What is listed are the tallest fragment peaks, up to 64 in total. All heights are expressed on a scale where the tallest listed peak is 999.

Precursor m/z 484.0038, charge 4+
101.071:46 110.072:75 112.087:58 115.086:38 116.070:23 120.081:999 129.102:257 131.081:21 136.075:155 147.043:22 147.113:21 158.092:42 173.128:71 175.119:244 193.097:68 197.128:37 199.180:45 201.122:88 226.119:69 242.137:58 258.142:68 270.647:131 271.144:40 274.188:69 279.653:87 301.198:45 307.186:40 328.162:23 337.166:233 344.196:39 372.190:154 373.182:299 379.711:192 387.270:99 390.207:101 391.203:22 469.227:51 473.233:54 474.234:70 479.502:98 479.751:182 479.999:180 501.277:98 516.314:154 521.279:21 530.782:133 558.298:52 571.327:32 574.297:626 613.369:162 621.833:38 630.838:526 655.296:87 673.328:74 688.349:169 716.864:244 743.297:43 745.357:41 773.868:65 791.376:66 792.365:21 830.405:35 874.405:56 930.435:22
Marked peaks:
- y1, 175.119
- y2, 274.188
- y3, 387.270
- y4, 516.314
- y6, 791.376
- y7^2, 474.234
- y8^2, 530.782
- y9^2, 574.297
- y10^2, 630.838
- y11^2, 688.349
- y12^2, 716.864
- b3, 373.182
- b4, 501.277
- b5, 558.298
- b5^2, 279.653
- b6, 673.328
- b6^2, 337.166
- b12^3, 473.233
- b13^2, 773.868
- b14^2, 830.405
- y1-NH3, 158.092
- y7-NH3, 930.435
- y10-H2O^2, 621.833
- b4-H2O^2, 242.137
- b5-H2O^2, 270.647
- b6-H2O^2, 328.162
- precursor-H2O^4, 479.502
- precursor-NH3^4, 479.751
- internal LS-CO, 173.128
- internal LS, 201.122
- imm(R-NH3), 112.087
- precursor-NH3^4 13C, 479.999
Possible peptides:
#1 RTDKGDLSLRC(cam)DELVR (secure, 99%)
PTMs: carbamidomethylation on C11; Calculated monoisotopic mass: 1931.9847 Da; Share of listed intensity explained: 59%; Bonds covered: 12 of 15; Protein's organism: Homo sapiens; Precursor neutral mass: 1931.986 Da; Residues the ladder does not order: R1-D3, C11-D12

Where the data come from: Organism(s): Homo sapiens. Experimental condition: material: cell line; strain: OVCA433. Digestion of the proteins employed trypsin. The method of fragmentation was HCD.